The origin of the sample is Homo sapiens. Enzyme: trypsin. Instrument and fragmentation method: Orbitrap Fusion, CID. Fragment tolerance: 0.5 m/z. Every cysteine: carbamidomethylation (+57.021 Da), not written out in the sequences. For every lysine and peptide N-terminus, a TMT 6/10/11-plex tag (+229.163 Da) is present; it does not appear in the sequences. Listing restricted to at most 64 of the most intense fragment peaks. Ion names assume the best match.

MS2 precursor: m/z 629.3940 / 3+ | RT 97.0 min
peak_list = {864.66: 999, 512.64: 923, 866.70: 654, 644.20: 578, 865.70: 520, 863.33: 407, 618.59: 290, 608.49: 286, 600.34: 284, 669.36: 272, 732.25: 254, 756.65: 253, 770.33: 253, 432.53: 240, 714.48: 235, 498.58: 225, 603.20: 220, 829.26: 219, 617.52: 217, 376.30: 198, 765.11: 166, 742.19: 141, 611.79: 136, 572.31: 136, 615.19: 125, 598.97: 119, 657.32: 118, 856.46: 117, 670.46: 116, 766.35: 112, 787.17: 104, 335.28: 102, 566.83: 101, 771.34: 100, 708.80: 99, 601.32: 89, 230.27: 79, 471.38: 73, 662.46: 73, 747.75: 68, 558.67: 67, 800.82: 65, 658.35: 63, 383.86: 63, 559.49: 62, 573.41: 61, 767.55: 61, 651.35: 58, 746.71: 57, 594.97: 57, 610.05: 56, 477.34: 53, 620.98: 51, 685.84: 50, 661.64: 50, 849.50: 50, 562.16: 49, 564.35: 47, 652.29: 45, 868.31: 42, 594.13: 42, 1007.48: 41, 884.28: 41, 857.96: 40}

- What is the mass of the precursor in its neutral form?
  From (m/z − 1.00728) × 3 we get 1885.160 Da.

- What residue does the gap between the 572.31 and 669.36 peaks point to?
  That is a gap of 97.05, so it matches proline (P) (residue mass 97.05).

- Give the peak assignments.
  {"b(8)^2": 512.64, "y(10)^2": 644.20, "y(6)": 863.33, "b(4)": 600.34, "y(4)": 669.36, "b(6)": 770.33, "y(1)": 376.30, "y(12)^2": 765.11, "y(3)": 572.31, "y(9)^2": 615.19, "b(5)": 657.32, "y(4) isotope": 670.46, "y(4)^2": 335.28, "b(6) isotope": 771.34, "y(11)^2": 708.80, "b(4) isotope": 601.32, "b(3)": 471.38, "b(5) isotope": 658.35, "y(5)^2": 383.86, "y(3) isotope": 573.41, "y(4)-H2O": 651.35, "b(7)-H2O": 849.50}

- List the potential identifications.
  GALEGLPRPPPPVK
Chance of being right: 0.99

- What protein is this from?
  Xaa-Arg dipeptidase (PM20D2, Q8IYS1), residues 142 to 155.

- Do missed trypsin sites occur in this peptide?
  No.

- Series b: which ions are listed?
  b3, b4, b5, b6 and b8.

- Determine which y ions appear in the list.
  y1, y3, y4, y5, y6, y9, y10, y11 and y12.